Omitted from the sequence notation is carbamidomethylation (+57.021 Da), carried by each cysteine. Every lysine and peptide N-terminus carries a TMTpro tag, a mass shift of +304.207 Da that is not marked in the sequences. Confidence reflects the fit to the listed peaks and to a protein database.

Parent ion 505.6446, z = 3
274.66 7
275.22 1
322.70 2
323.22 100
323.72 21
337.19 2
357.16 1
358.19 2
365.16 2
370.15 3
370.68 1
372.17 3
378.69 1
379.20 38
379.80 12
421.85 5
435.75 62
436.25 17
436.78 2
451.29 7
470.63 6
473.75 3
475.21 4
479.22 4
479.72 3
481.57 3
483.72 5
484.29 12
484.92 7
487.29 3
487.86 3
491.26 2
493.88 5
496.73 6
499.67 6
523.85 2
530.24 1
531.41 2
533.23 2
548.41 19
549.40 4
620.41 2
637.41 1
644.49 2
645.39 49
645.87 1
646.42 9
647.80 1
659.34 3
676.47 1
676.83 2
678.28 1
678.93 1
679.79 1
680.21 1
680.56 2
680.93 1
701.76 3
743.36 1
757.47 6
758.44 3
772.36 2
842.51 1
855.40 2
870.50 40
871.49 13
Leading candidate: DVTHLPPK
Posterior probability: 99%
Could also be: n/a
Formula: C57[13C]14H117N13[15N]4O18 | Monoisotopic mass: 1513.9114 Da | Backbone bonds with an ion: 4 of 7 | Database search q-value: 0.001 | Precursor neutral mass: 1513.912 Da | Order not fixed by the main ion series: D1-H4
Fragment annotation: 451.29 y1, 548.41 y2, 274.66 y2^2, 645.39 y3, 323.22 y3^2, 379.80 y4^2, 757.47 b4, 379.20 b4^2, 870.50 b5, 435.75 b5^2, 484.29 b6^2, 491.26 a2, 549.40 y2 M+1, 871.49 b5 M+1

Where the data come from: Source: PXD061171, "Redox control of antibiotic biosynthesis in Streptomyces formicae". The sample originates from Streptomyces formicae. Sample conditions: material: whole-cell biomass; medium: SFM agar; time: 5 days growth. Protein digestion was performed with trypsin. MS/MS on Orbitrap Eclipse, fragmentation by CID. Fragment masses are of low resolution, good to about 0.5 m/z.